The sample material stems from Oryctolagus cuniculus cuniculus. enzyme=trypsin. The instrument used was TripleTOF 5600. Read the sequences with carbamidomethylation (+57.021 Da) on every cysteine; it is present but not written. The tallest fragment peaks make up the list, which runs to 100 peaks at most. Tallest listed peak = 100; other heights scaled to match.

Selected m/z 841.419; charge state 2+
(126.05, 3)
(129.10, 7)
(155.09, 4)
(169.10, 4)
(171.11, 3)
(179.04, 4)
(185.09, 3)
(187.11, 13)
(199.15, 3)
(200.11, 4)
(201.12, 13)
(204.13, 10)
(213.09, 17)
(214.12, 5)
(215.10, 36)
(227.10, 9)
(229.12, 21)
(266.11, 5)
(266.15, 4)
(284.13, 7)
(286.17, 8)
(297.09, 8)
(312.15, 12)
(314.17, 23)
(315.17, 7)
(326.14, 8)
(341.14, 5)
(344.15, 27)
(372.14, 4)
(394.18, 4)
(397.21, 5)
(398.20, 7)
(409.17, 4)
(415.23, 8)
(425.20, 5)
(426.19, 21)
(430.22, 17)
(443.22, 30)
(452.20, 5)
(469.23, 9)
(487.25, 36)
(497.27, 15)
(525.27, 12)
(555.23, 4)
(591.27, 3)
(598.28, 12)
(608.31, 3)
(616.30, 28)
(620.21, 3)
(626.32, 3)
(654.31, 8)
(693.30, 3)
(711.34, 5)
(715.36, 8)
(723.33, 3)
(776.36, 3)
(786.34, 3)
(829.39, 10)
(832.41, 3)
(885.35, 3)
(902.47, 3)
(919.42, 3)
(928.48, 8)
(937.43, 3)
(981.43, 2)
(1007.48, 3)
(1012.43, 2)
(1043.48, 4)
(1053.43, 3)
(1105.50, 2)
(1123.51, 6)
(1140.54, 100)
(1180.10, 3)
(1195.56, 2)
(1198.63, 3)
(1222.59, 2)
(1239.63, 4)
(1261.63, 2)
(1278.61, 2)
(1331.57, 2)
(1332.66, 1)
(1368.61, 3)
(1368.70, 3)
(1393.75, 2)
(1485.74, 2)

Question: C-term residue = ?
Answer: Lysine (K).

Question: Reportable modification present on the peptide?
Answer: No.

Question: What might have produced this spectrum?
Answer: VDVEVPDVNVEGPEGK
Estimated confidence: 0.99

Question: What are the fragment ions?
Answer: y2 +GK = 204.13, y4 +PE = 430.22, y5 +G = 487.25, y6 +E = 616.30, y7 +V = 715.36, y8 +N = 829.39, y9 +V = 928.48, y10 +D = 1043.48, y11 +P = 1140.54, y12 +V = 1239.63, b2 +VD = 215.10, b3 +V = 314.17, b4 +E = 443.22, b11 = 1195.56, y1-H2O = 129.10, y3-H2O = 315.17, y5-H2O = 469.23, y6-H2O = 598.28, y11-NH3 = 1123.51, y12-NH3 = 1222.59, b4-H2O = 425.20, b13-NH3 = 1332.66, a2 = 187.11, a3 = 286.17, precursor-H2O(2+) = 832.41, internal-VE-CO = 201.12, internal-PD = 213.09, internal-VN = 214.12, internal-VE = 229.12, internal-DVE = 344.15, internal-PDVNVE = 654.31

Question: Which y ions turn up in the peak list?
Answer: y2, y4, y5, y6, y7, y8, y9, y10, y11 and y12.

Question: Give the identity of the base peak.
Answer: m/z 1140.54: y11, the last 11 residues (PDVNVEGPEGK), charge 1+.